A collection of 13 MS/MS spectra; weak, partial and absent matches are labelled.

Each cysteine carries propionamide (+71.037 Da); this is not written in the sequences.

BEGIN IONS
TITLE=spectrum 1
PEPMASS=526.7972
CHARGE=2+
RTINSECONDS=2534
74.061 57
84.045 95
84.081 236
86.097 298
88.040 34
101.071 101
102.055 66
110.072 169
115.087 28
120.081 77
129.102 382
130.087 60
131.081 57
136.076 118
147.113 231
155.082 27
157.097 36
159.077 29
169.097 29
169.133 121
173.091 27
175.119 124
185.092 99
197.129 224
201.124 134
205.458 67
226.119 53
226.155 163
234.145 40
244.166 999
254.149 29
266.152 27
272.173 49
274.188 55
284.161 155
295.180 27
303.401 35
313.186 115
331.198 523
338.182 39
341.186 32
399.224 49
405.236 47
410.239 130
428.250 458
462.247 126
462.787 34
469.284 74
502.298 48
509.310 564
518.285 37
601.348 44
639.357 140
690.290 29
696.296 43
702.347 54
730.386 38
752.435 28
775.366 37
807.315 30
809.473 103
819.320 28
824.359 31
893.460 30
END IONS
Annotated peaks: 175.119 y1 +R | 274.188 y2 +V | 502.298 y4 +VE | 639.357 y5 +H | 752.435 y6 +L | 405.236 y7++ +G | 469.284 y8++ +K | 226.119 b2-H2O | 88.040 a1 | 518.285 p-NH3++ | 84.045 immonium E-H2O | 84.081 immonium K-NH3 | 86.097 immonium L/I | 102.055 immonium E | 110.072 immonium H
Top hit: DKGLHVEVR
Posterior probability: 0.99

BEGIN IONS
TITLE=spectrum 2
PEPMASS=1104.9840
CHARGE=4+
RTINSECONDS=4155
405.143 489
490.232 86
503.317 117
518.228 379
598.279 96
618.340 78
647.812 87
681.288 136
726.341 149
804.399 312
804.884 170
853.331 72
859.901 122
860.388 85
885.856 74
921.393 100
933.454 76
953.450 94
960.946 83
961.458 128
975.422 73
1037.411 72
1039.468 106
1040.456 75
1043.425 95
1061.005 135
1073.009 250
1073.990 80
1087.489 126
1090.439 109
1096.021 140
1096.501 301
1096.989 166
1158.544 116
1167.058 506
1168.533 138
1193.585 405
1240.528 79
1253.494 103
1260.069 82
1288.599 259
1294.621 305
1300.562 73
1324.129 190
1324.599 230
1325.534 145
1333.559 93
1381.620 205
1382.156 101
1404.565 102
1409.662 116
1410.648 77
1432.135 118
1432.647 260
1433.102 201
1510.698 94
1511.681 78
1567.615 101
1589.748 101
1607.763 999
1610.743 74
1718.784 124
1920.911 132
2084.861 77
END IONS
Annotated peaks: 503.317 y4 | 618.340 y5 +D | 933.454 y7 +EW | 1193.585 y9 +PY | 1294.621 y10 +T | 647.812 y10++ | 1409.662 y11 +D | 1510.698 y12 +T | 1607.763 y13 +P | 804.399 y13++ | 1920.911 y16 +GQQ | 960.946 y16++ | 1061.005 y18++ +SL | 1167.058 y20++ +PD | 1260.069 y22++ +GE | 1288.599 y23++ +G | 1324.129 y24++ +A | 1381.620 y25++ +D | 1432.135 y26++ +T | 1300.562 y36+++ | 405.143 b3 +M[Oxidation]QE | 518.228 b4 +L | 681.288 b5 +Y | 853.331 b7 +GD | 1325.534 b12 | 885.856 b16++ | 921.393 b17++ +A | 2084.861 b20 +GGE | 1589.748 y13-H2O | 1718.784 y14-NH3 | 859.901 y14-NH3++ | 1158.544 y20-NH3++ | 1240.528 b24-NH3++ | 490.232 a4 | 598.279 PDSLGQ internal | 1432.647 y26++ M+1
Top hit: M[Oxidation]QELYGDGKDGDTQTDAGGEPDSLGQQPTDTPYEWDLDKK
Posterior probability: 0.99

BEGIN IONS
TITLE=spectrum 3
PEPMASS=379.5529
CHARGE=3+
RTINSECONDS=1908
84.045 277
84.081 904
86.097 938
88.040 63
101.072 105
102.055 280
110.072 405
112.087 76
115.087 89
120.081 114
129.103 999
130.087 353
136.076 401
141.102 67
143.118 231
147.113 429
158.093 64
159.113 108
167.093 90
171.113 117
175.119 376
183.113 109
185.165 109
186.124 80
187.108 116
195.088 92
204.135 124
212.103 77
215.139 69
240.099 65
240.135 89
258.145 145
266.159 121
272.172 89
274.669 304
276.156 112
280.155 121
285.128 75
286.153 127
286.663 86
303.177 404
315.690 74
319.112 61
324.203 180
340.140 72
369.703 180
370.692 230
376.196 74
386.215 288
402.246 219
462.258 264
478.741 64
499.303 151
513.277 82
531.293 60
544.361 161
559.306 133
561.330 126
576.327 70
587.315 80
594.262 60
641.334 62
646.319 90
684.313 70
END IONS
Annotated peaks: 147.113 y1 +K | 276.156 y2 +E | 462.258 y4 +SV | 561.330 y5 +V | 266.159 b2 +HK | 576.327 b5 +PNV | 129.103 y1-H2O | 130.087 y1-NH3 | 258.145 y2-H2O | 559.306 b5-NH3 | 280.155 b5-NH3++ | 84.045 immonium E-H2O | 84.081 immonium K-NH3 | 102.055 immonium E | 110.072 immonium H
Top hit: HKPNVVSVEK
Posterior probability: 0.99

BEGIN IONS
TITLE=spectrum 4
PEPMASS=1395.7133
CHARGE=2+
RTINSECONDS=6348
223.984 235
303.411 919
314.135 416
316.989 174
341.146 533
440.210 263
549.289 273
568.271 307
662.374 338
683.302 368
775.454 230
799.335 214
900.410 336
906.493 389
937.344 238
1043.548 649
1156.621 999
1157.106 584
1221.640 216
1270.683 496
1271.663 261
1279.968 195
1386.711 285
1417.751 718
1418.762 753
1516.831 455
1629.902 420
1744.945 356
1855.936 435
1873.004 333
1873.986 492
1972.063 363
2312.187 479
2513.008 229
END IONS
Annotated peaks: 549.289 y5 | 662.374 y6 +L | 775.454 y7 +I | 906.493 y8 +M | 1043.548 y9 +H | 1156.621 y10 +L | 1270.683 y11 +N | 1417.751 y12 +F | 1516.831 y13 +V | 1629.902 y14 +L | 1744.945 y15 +D | 1873.004 y16 +Q | 1972.063 y17 +V | 2312.187 y20 +PDQ | 1855.936 y16-NH3 | 1221.640 y21-NH3++ | 1271.663 y22-H2O++ | 314.135 b3-H2O | 900.410 b8-H2O | 1386.711 p-H2O++ | 341.146 PDQ internal | 568.271 PDQVQ internal | 683.302 PDQVQD internal | 1418.762 y12 M+1
Top hit: ETTFPDQVQDLVFNLHMILSDTVK
Posterior probability: 0.99

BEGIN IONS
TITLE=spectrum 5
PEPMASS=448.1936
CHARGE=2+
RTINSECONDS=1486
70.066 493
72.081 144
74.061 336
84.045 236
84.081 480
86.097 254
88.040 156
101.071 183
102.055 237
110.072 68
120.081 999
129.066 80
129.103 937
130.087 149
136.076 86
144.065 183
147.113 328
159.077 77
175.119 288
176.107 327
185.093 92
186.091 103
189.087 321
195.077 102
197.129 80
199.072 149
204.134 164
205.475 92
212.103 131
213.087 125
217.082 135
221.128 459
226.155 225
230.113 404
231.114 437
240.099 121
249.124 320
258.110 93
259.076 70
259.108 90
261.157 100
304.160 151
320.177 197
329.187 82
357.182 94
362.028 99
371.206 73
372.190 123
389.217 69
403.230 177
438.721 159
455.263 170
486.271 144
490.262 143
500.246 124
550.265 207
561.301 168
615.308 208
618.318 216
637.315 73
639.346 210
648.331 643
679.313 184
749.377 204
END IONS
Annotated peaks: 175.119 y1 +R | 304.160 y2 +E | 403.230 y3 +V | 550.265 y4 +M[Oxidation] | 679.313 y5 +E | 217.082 b2 +DT | 486.271 y4-CH4SO | 615.308 y5-CH4SO | 199.072 b2-H2O | 88.040 a1 | 189.087 a2 | 72.081 immonium V | 74.061 immonium T | 84.045 immonium E-H2O | 102.055 immonium E
Top hit: DTEM[Oxidation]VER
Posterior probability: 0.90

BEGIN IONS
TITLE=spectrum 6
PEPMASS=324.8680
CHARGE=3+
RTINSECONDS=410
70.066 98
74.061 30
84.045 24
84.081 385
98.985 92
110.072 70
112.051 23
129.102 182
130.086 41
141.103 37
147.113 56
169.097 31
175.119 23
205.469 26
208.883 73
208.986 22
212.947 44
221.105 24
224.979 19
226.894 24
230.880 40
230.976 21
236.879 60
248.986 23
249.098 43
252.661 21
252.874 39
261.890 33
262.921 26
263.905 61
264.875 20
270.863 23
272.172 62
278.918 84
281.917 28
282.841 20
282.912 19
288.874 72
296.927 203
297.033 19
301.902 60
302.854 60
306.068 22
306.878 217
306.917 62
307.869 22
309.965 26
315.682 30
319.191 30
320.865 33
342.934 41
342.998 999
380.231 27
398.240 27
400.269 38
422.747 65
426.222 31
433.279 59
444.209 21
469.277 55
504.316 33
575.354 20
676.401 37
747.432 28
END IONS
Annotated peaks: 147.113 y1 +K | 74.061 y1++ | 433.279 y4 +GTK | 504.316 y5 +A | 252.661 y5++ | 575.354 y6 +A | 676.401 y7 +T | 747.432 y8 +A | 422.747 y9++ +P | 398.240 b4 | 469.277 b5 +A | 129.102 y1-H2O | 130.086 y1-NH3 | 380.231 b4-H2O | 319.191 p-NH3+++ | 70.066 immonium P | 84.081 immonium K-NH3
Top hit: KPATAAGTKK
Posterior probability: 0.90

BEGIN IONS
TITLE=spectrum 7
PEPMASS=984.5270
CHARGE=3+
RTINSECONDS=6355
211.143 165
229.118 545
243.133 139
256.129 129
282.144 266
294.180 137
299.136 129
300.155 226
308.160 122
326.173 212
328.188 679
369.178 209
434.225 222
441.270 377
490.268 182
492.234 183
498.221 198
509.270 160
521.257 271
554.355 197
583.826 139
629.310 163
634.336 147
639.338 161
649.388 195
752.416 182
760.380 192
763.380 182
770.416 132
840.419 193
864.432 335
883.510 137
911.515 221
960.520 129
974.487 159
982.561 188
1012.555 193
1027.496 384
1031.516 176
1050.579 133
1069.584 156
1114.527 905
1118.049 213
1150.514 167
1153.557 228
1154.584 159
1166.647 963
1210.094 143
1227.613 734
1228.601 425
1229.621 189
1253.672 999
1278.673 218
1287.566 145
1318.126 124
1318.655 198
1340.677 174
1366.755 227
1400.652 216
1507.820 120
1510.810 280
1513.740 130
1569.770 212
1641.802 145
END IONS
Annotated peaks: 294.180 y2 +FK | 649.388 y5 +LEI | 911.515 y7 +YV | 982.561 y8 +A | 1069.584 y9 +S | 1166.647 y10 +P | 583.826 y10++ | 1253.672 y11 +S | 1366.755 y12 +I | 1510.810 y14 +GS | 229.118 b2 +EV | 326.173 b3 +P | 1278.673 b12 | 864.432 y16-NH3++ | 308.160 b3-H2O | 256.129 PSA internal | 299.136 PSN internal | 509.270 PLPSN internal
Top hit: EVPLPSNPILM[Oxidation]AYGSISPSAYVLEIFK
Posterior probability: 0.90

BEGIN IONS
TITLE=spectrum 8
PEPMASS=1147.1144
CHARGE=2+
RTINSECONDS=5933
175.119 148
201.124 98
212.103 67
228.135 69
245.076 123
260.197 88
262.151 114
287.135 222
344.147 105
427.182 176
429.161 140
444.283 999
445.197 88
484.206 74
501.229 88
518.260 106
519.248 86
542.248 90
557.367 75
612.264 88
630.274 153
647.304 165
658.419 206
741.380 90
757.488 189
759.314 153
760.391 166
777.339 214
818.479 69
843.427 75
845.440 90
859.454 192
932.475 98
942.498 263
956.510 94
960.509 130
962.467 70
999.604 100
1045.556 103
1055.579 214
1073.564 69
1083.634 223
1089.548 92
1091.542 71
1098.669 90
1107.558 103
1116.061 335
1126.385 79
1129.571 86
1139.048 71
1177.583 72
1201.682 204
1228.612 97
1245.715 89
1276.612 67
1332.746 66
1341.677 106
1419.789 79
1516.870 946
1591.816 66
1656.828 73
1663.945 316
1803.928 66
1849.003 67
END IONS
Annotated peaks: 260.197 y2 +LK | 444.283 y4 +PS | 557.367 y5 +I | 658.419 y6 +T | 757.488 y7 +V | 999.604 y9 +EI | 1098.669 y10 +V | 1419.789 y13 +SSF | 1516.870 y14 +P | 1663.945 y15 +F | 1849.003 y17 +GQ | 245.076 b2 +ED | 344.147 b3 +V | 445.197 b4 +T | 630.274 b6 +GQ | 777.339 b7 +F | 1073.564 y20-H2O++ | 427.182 b4-H2O | 484.206 b5-H2O | 612.264 b6-H2O | 201.124 VT internal | 287.135 TGQ internal | 518.260 PSSFV internal | 647.304 PSSFVE internal
Top hit: EDVTGQFPSSFVEIVTIPSLK
Posterior probability: 0.90

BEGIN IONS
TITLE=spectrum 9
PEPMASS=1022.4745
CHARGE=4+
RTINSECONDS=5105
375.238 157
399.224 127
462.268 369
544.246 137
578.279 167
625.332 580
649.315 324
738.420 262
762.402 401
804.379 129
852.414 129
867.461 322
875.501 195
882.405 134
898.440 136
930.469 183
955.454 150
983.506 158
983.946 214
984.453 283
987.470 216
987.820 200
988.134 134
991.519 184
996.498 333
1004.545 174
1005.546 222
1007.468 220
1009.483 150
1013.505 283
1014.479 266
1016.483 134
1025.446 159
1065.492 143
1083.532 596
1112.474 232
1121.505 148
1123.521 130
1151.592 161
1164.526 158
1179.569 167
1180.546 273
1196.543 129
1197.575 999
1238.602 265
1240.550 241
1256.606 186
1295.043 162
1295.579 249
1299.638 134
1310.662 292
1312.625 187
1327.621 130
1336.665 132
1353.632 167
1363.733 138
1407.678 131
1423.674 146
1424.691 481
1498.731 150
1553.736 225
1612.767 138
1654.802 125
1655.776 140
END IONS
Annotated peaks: 375.238 y3 +SLR | 462.268 y4 +S | 625.332 y5 +Y | 738.420 y6 +I | 867.461 y7 +E | 996.498 y8 +E | 1083.532 y9 +S | 1197.575 y10 +N | 1310.662 y11 +L | 1424.691 y12 +N | 1553.736 y13 +E | 1654.802 y14 +T | 1196.543 y32+++ | 399.224 b4 | 1179.569 y10-H2O | 1180.546 y10-NH3 | 1407.678 y12-NH3 | 544.246 PSMLD internal
Top hit: TSPLTSPTNCSHGGLSPSMLDYDTENLNSEEIYSSLR
Posterior probability: 0.90

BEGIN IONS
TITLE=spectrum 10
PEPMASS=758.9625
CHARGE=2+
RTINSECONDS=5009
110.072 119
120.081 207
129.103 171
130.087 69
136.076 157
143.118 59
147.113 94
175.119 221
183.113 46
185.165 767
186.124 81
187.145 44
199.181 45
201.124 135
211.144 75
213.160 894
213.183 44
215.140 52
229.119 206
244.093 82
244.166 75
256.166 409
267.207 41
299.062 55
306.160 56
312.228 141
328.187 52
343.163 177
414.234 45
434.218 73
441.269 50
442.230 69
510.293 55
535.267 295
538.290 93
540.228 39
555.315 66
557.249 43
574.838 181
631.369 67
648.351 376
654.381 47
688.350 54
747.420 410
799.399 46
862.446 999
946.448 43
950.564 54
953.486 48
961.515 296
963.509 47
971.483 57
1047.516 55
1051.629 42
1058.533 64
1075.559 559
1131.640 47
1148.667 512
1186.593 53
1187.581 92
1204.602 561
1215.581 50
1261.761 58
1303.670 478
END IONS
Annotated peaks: 147.113 y1 +K | 950.564 y8 | 1051.629 y9 +T | 1148.667 y10 +P | 574.838 y10++ | 1261.761 y11 +L | 631.369 y11++ | 256.166 b3 +AAI | 654.381 b7 | 129.103 y1-H2O | 130.087 y1-NH3 | 1131.640 y10-NH3 | 120.081 immonium F
Top hit: AAILPTSIFLTNKK
Posterior probability: 0.90

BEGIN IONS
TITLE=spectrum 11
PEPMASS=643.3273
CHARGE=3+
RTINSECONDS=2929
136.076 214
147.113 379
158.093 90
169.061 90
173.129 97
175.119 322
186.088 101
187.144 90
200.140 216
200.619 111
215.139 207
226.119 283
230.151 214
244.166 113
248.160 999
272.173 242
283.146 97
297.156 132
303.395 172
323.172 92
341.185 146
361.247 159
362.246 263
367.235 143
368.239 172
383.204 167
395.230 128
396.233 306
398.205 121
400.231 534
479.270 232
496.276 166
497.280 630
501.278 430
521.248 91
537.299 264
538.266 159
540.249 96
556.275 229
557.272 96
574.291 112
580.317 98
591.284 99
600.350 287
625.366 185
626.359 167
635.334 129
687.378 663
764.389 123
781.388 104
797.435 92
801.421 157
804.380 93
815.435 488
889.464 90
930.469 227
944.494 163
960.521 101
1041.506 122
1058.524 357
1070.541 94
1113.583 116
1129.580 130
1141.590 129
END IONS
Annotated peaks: 175.119 y1 +R | 400.231 y3 +PQ | 200.619 y3++ | 501.278 y4 +T | 600.350 y5 +V | 687.378 y6 +S | 815.435 y7 +Q | 944.494 y8 +E | 1058.524 y9 +N | 1129.580 y10 +A | 186.088 b2 +QG | 574.291 b6 | 383.204 y3-NH3 | 797.435 y7-H2O | 1041.506 y9-NH3 | 521.248 y9-NH3++ | 169.061 b2-NH3 | 556.275 b6-H2O | 781.388 b8-H2O | 158.093 a2 | 297.156 PQA internal
Top hit: QGSITSPQANEQSVTPQR
Posterior probability: 0.90

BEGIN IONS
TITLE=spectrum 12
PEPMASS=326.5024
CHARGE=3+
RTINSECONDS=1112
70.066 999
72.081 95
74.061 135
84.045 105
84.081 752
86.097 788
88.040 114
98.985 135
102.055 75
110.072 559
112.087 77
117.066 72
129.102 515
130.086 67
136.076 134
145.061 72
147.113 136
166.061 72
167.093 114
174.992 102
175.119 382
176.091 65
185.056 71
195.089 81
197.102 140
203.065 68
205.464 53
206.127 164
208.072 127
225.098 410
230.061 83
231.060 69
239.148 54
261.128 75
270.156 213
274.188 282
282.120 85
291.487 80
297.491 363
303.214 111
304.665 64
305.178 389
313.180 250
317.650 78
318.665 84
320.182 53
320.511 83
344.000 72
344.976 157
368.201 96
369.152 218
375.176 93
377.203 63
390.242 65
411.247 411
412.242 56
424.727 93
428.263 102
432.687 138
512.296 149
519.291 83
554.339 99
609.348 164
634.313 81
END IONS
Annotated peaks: 175.119 y1 +R | 274.188 y2 +V | 411.247 y3 +H | 206.127 y3++ | 512.296 y4 +T | 609.348 y5 +P | 305.178 y5++ | 377.203 y7++ +GS | 297.491 y8+++ +H | 225.098 b2 +SH | 282.120 b3 +G | 369.152 b4 +S | 368.201 y7-H2O++ | 197.102 a2 | 117.066 GS-CO internal | 145.061 GS internal | 167.093 HG-CO internal | 195.089 HG internal | 70.066 immonium P | 72.081 immonium V | 74.061 immonium T | 110.072 immonium H | 112.087 immonium R-NH3
Top hit: SHGSPTHVR
Posterior probability: 0.99

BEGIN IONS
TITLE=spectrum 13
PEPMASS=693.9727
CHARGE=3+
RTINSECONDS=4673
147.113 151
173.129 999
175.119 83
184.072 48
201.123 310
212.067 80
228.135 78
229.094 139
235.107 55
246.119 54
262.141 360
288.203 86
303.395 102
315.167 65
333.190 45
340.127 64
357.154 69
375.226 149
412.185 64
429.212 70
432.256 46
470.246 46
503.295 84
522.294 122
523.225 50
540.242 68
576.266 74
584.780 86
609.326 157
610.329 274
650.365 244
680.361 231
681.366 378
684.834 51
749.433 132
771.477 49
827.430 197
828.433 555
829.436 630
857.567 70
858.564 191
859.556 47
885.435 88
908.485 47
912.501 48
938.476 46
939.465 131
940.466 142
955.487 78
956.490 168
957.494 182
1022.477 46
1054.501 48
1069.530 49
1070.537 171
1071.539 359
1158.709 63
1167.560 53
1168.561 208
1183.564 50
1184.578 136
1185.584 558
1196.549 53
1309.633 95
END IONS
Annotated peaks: 175.119 y1 +R | 333.190 y3 +GT | 432.256 y4 +V | 503.295 y5 +A | 650.365 y6 +F | 749.433 y7 +V | 375.226 y7++ | 912.501 y8 +Y | 201.123 b2 +VT | 173.129 a2 | 228.135 AVG internal
Top hit: VTMNDEDM[Oxidation]DTYVFAVGTR
Posterior probability: 0.60
Close rivals: VTM[Oxidation]NDEDMDTYVFAVGTR [0.30]
Same sequence; the site is what is uncertain.

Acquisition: The material is from Homo sapiens. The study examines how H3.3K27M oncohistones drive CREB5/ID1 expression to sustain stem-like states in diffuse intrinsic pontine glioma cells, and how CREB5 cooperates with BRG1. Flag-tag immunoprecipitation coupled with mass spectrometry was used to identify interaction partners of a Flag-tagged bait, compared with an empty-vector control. Enzyme used for proteolysis: trypsin. Mass spectrometer: Q Exactive HF. Fragmentation method: HCD.